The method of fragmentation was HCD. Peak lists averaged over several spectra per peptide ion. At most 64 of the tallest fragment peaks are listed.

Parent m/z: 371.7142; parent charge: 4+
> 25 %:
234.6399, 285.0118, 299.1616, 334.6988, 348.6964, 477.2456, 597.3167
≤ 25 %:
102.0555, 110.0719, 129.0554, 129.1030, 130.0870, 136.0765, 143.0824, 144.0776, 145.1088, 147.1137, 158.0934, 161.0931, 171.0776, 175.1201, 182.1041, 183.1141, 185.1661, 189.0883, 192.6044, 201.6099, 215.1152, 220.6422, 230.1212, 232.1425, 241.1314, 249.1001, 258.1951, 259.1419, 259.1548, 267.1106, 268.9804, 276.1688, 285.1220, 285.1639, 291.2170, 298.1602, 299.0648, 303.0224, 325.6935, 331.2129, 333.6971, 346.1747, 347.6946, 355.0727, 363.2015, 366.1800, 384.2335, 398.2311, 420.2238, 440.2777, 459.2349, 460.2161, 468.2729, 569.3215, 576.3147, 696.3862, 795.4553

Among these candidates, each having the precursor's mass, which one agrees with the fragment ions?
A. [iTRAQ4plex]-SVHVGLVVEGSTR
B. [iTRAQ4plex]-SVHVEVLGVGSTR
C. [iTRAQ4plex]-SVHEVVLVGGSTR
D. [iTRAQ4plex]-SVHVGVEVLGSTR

C, which is [iTRAQ4plex]-SVHEVVLVGGSTR.

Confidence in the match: 99%
Annotated peaks:
* 175.1201 = y1 +R
* 276.1688 = y2 +T
* 363.2015 = y3 +S
* 182.1041 = y3^2
* 420.2238 = y4 +G
* 477.2456 = y5 +G
* 576.3147 = y6 +V
* 232.1425 = b1 +[iTRAQ4plex]-S
* 331.2129 = b2 +V
* 468.2729 = b3 +H
* 234.6399 = b3^2
* 597.3167 = b4 +E
* 299.1616 = b4^2
* 696.3862 = b5 +V
* 348.6964 = b5^2
* 795.4553 = b6 +V
* 398.2311 = b6^2
* 158.0934 = y1-NH3
* 259.1419 = y2-NH3
* 346.1747 = y3-NH3
* 201.6099 = y4-H2O^2
* 459.2349 = y5-H2O
* 460.2161 = y5-NH3
* 230.1212 = y5-H2O^2
* 440.2777 = a3
* 569.3215 = a4
* 161.0931 = internal ST-CO
* 171.0776 = internal ST-H2O
* 189.0883 = internal ST
* 249.1001 = internal HE-H2O
* 267.1106 = internal HE
* 366.1800 = internal VHE
* 102.0555 = immonium E
* 110.0719 = immonium H
* 145.1088 = tag ion